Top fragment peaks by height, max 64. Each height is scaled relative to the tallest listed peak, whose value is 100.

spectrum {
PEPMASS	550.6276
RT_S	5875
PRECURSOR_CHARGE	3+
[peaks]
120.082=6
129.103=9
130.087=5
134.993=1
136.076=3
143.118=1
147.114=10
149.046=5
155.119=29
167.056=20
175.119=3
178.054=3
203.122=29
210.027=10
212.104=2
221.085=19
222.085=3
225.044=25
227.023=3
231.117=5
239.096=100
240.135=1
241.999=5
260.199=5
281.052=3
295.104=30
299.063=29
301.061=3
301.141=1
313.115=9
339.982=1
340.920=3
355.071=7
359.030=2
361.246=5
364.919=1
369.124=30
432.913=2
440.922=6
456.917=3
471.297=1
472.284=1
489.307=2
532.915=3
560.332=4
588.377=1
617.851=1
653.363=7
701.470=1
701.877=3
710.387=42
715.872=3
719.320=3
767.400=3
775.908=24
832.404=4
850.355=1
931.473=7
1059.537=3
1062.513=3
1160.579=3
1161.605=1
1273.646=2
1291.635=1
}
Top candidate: VMNADRFDLVQTLK, 0.99
Monoisotopic mass: 1648.8607 Da; Precursor error: +0.2 ppm; Explained intensity: 30%; Bonds covered: 10 of 13; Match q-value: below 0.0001; Precursor neutral mass: 1648.861 Da; Order taken from the database: R6-L9
Explained peaks:
y(1) +K: 147.11
y(2) +L: 260.20
y(3) +T: 361.25
y(4) +Q: 489.31
y(5) +V: 588.38
y(9)++: 560.33
y(10)++ +D: 617.85
y(11)++ +A: 653.36
y(12)++ +N: 710.39
y(13)++ +M: 775.91
b(2) +VM: 231.12
b(9): 1062.51
y(1)-H2O: 129.10
y(1)-NH3: 130.09
y(4)-H2O: 471.30
y(4)-NH3: 472.28
y(12)-NH3++: 701.88
y(13)-NH3++: 767.40
a(2): 203.12
immonium F: 120.08

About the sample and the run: The digestion used trypsin. Data were collected on Q Exactive.